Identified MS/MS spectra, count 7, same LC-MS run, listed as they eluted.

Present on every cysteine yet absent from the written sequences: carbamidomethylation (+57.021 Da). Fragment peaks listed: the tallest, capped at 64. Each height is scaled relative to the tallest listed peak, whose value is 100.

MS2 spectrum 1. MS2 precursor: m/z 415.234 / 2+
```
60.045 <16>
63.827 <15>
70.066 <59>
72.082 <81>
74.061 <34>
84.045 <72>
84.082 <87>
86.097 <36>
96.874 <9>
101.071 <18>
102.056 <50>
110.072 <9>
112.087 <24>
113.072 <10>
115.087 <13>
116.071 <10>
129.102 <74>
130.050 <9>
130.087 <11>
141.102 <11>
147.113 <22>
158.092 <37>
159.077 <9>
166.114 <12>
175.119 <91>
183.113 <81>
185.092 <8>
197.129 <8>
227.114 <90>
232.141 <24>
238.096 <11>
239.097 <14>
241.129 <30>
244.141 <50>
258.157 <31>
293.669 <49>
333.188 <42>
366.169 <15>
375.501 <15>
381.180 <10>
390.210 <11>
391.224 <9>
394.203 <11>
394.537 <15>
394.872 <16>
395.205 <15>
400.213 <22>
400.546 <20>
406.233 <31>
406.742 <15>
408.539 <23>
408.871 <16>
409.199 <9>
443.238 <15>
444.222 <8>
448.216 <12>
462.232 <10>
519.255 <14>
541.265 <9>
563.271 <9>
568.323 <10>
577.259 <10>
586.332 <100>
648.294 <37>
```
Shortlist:
1. SRPVAGSR (prob. 90%)
Share of listed intensity explained: 37%; Cleavages seen: 4 of 7; Neutral mass: 828.453 Da
Peak assignments: 60.045: a(1), 70.066: P immonium, 72.082: V immonium, 112.087: R-NH3 immonium, 158.092: y(1)-NH3, 175.119: y(1), 227.114: b(2)-NH3, 244.141: b(2), 293.669: y(6)++, 390.210: y(4), 406.233: prec-H2O++, 568.323: b(6), 586.332: y(6)

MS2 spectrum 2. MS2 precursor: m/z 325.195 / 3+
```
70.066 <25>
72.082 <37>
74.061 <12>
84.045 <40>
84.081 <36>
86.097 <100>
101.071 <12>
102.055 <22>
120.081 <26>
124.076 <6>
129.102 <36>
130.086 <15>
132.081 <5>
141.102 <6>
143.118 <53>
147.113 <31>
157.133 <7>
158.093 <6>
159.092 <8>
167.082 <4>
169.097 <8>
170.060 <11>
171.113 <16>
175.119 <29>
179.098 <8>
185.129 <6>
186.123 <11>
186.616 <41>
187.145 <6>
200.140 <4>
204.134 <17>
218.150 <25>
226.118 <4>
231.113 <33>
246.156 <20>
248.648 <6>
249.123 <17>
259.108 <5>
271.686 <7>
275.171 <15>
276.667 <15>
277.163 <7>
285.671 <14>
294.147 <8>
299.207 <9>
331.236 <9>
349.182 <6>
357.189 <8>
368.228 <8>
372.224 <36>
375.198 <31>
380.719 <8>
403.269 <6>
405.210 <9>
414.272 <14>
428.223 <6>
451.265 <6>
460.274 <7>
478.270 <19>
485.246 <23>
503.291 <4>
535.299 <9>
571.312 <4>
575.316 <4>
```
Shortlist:
1. KGLSQEIAK (prob. 99%)
Share of listed intensity explained: 40%; Cleavages seen: 6 of 8; Neutral mass: 972.563 Da
Peak assignments: 74.061: y(1)++, 84.045: E-H2O immonium, 84.081: K-NH3 immonium, 86.097: L/I immonium, 101.071: Q immonium, 102.055: E immonium, 129.102: y(1)-H2O, 130.086: y(1)-NH3, 141.102: b(3)-H2O++, 147.113: y(1), 169.097: b(2)-NH3, 186.123: b(2), 200.140: y(2)-H2O, 218.150: y(2), 248.648: b(5)-H2O++, 285.671: y(5)-H2O++, 299.207: b(3), 331.236: y(3), 368.228: b(4)-H2O, 460.274: y(4), 571.312: y(5)-NH3

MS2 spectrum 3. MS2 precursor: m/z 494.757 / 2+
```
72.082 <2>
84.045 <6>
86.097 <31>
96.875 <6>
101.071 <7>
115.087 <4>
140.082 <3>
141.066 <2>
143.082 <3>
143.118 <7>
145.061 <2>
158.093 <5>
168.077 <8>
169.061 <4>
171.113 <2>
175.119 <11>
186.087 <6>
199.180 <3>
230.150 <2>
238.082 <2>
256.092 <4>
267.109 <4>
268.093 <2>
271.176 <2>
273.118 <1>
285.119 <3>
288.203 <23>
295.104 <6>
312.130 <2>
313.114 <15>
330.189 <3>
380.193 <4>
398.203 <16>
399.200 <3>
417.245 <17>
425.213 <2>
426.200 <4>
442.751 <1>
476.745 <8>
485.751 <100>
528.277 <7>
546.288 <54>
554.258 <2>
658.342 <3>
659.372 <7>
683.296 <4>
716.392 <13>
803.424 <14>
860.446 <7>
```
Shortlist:
1. QGSGIEELR (prob. 99%)
Share of listed intensity explained: 83%; Cleavages seen: 8 of 8; Neutral mass: 987.499 Da
Peak assignments: 84.045: E-H2O immonium, 86.097: L/I immonium, 101.071: a(1), 143.118: int(GI-CO), 145.061: int(GS), 158.093: a(2), 168.077: b(2)-H2O, 169.061: b(2)-NH3, 171.113: int(GI), 175.119: y(1), 186.087: b(2), 256.092: b(3)-NH3, 271.176: y(2)-NH3, 273.118: b(3), 288.203: y(2), 312.130: b(4)-H2O, 313.114: b(4)-NH3, 330.189: y(5)++, 417.245: y(3), 425.213: b(5)-H2O, 426.200: b(5)-NH3, 485.751: prec-H2O++, 528.277: y(4)-H2O, 546.288: y(4), 554.258: b(6)-H2O, 659.372: y(5), 683.296: b(7)-H2O, 716.392: y(6), 803.424: y(7), 860.446: y(8)

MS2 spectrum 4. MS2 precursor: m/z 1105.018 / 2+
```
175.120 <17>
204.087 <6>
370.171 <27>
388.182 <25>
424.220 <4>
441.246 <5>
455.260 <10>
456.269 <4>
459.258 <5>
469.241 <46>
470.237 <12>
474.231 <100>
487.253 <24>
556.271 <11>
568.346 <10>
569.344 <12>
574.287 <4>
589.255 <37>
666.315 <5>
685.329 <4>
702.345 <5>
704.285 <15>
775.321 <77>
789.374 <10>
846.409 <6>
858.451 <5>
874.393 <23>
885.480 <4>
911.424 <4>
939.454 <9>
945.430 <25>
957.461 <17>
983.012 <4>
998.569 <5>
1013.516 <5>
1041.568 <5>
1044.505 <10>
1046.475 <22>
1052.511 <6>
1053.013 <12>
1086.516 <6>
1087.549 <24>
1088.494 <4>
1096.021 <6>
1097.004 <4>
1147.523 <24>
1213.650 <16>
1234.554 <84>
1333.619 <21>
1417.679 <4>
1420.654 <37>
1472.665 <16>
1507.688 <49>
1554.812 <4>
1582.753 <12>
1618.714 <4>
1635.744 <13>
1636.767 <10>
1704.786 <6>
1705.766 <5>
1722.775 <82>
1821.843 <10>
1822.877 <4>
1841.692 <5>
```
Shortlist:
1. ATNTVSQSSVSTTAVADDPSDR (prob. 99%)
Share of listed intensity explained: 78%; Cleavages seen: 16 of 21; Neutral mass: 2208.021 Da
Peak assignments: 175.120: y(1), 370.171: b(4)-H2O, 388.182: b(4), 459.258: a(5), 469.241: b(5)-H2O, 474.231: y(4), 487.253: b(5), 556.271: b(6)-H2O, 574.287: b(6), 589.255: y(5), 702.345: b(7), 704.285: y(6), 775.321: y(7), 789.374: b(8), 874.393: y(8), 911.424: y(18)++, 945.430: y(9), 957.461: b(10)-H2O, 1044.505: b(11)-H2O, 1046.475: y(10), 1096.021: prec-H2O++, 1147.523: y(11), 1234.554: y(12), 1333.619: y(13), 1417.679: b(15)-NH3, 1420.654: y(14), 1507.688: y(15), 1618.714: y(16)-NH3, 1635.744: y(16), 1705.766: y(17)-NH3, 1722.775: y(17), 1821.843: y(18)

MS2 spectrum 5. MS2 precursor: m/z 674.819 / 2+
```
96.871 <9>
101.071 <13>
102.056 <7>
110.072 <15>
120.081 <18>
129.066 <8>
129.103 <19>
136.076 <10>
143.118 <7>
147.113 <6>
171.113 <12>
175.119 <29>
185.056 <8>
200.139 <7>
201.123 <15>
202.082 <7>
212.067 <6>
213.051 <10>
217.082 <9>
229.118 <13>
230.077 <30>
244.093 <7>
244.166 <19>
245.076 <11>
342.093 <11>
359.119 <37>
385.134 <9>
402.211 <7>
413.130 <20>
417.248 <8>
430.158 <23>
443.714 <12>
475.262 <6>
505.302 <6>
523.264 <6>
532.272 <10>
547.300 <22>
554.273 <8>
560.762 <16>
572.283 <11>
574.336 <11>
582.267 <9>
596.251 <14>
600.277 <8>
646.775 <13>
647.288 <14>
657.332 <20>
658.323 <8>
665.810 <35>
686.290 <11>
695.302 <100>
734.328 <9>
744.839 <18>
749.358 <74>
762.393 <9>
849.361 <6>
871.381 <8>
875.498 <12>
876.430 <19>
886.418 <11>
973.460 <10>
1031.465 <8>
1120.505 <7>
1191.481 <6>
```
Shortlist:
1. EVFSHPEFSNR (prob. 99%)
Share of listed intensity explained: 30%; Cleavages seen: 5 of 10; Neutral mass: 1347.623 Da
Peak assignments: 102.056: a(1), 110.072: H immonium, 120.081: F immonium, 175.119: y(1), 201.123: a(2), 229.118: b(2), 443.714: y(7)++, 523.264: y(4), 560.762: y(9)++, 572.283: a(5), 582.267: b(5)-H2O, 600.277: b(5), 665.810: prec-H2O++, 749.358: y(6), 886.418: y(7), 1120.505: y(9)

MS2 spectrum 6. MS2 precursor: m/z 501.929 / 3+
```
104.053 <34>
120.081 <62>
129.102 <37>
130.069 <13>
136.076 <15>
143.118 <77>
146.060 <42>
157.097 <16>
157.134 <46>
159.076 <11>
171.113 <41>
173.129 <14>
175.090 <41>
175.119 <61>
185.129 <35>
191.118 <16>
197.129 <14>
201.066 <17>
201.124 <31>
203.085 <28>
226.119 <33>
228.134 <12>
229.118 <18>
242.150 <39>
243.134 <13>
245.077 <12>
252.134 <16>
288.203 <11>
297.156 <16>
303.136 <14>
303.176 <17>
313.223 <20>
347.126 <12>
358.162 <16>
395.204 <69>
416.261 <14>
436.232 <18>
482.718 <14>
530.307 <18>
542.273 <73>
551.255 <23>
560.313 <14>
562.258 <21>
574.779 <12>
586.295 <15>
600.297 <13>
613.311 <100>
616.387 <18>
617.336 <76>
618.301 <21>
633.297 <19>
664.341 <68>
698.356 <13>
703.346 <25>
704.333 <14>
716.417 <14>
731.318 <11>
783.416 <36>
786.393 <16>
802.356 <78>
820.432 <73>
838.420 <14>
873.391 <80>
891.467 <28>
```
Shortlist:
1. IDELESTVSNLQR (prob. 90%)
Share of listed intensity explained: 14%; Cleavages seen: 8 of 12; Neutral mass: 1502.765 Da
Peak assignments: 175.119: y(1), 201.124: a(2), 229.118: b(2), 303.176: y(2), 358.162: b(3), 416.261: y(3), 530.307: y(4), 600.297: b(5), 617.336: y(5)

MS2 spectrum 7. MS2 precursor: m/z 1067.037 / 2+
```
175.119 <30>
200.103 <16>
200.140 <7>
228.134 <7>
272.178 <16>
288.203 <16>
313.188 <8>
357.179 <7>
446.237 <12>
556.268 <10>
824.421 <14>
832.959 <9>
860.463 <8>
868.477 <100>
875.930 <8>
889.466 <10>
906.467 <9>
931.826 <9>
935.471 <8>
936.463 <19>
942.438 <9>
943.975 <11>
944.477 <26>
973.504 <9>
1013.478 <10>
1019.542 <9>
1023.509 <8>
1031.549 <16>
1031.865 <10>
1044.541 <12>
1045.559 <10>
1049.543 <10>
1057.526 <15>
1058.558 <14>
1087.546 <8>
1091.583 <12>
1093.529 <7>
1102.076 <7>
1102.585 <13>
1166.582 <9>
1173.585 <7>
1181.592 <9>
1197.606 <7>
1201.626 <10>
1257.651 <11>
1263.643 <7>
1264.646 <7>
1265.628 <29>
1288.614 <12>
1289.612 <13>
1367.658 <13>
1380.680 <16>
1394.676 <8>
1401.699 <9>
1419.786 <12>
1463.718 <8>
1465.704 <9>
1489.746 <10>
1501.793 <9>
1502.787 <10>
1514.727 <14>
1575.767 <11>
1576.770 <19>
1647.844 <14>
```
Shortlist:
1. WIADPAVDVM[Oxidation]ITSGGTGLTGR (prob. 90%)
Share of listed intensity explained: 16%; Cleavages seen: 6 of 20; Neutral mass: 2132.059 Da
Peak assignments: 175.119: y(1), 272.178: a(2), 824.421: y(17)++, 906.467: y(10), 1019.542: y(11), 1102.585: y(12)-CH4SO, 1166.582: y(12), 1380.680: y(14), 1647.844: y(17)

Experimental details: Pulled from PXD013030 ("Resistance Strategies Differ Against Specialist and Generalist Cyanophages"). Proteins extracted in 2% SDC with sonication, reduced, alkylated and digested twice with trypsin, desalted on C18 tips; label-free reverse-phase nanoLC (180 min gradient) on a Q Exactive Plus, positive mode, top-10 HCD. Sample details: organism: Synechococcus; treatment: cyanophage infection. Proteins were proteolysed with trypsin. Fragmentation | HCD.